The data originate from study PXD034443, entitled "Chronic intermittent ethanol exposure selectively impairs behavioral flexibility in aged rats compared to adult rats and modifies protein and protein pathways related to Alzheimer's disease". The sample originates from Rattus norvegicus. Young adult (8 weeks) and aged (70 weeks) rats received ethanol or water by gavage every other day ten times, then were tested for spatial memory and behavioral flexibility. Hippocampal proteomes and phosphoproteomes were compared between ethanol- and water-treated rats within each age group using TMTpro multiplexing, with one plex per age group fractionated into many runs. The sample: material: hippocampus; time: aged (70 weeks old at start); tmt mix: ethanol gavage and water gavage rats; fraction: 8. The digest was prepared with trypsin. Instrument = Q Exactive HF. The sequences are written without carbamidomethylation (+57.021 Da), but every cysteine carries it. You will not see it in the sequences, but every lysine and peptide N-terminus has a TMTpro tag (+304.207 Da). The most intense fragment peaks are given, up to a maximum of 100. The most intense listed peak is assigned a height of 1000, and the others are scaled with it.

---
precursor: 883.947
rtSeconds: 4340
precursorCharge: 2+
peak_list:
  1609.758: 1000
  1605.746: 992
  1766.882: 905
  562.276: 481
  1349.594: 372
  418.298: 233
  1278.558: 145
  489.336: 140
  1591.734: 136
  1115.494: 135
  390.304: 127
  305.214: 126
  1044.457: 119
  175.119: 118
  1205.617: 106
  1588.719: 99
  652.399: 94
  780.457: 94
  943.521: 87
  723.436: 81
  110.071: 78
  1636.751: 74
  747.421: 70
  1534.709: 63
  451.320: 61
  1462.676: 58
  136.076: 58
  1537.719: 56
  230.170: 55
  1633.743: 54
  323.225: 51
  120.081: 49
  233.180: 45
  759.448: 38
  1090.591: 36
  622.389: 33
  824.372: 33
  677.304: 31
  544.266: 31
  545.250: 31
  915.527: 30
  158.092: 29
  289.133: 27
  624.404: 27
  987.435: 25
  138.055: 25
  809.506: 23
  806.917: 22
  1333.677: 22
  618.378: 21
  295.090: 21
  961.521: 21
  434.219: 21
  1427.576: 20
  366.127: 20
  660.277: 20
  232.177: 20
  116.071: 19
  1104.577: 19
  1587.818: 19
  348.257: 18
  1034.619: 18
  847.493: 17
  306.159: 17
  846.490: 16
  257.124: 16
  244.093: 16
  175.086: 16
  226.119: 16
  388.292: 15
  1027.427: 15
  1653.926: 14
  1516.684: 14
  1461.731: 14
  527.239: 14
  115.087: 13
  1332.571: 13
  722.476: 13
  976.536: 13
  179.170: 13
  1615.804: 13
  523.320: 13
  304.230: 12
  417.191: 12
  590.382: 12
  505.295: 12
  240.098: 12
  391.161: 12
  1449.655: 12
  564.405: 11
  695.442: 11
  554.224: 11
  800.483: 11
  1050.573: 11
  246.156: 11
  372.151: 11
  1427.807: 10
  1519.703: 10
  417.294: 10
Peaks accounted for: 175.119: y1+ +R | 306.159: y2+ +M | 434.219: y3+ +Q | 562.276: y4+ +Q | 677.304: y5+ +D | 824.372: y6+ +F | 987.435: y7+ +Y | 1044.457: y8+ +G | 1115.494: y9+ +A | 1278.558: y10+ +Y | 1349.594: y11+ +A | 418.298: b1+ +I | 489.336: b2+ +A | 652.399: b3+ +Y | 723.436: b4+ +A | 780.457: b5+ +G | 943.521: b6+ +Y | 1090.591: b7+ +F | 1205.617: b8+ +D | 1333.677: b9+ +Q | 1461.731: b10+ +Q | 158.092: y1-NH3+ | 289.133: y2-NH3+ | 417.191: y3-NH3+ | 544.266: y4-H2O+ | 545.250: y4-NH3+ | 660.277: y5-NH3+ | 1027.427: y8-NH3+ | 1332.571: y11-NH3+ | 390.304: a1+ | 624.404: a3+ | 695.442: a4+ | 915.527: a6+ | 1766.882: prec+ | 372.151: DQQ internal | 391.161: FDQ internal | 554.224: YFDQ internal | 120.081: imm F | 136.076: imm Y | 305.214: tag ion
Call: IAYAGYFDQQMR, 99%
Mods: only the fixed ones | Theoretical neutral mass: 1765.8782 Da | Stretches of unproven order: none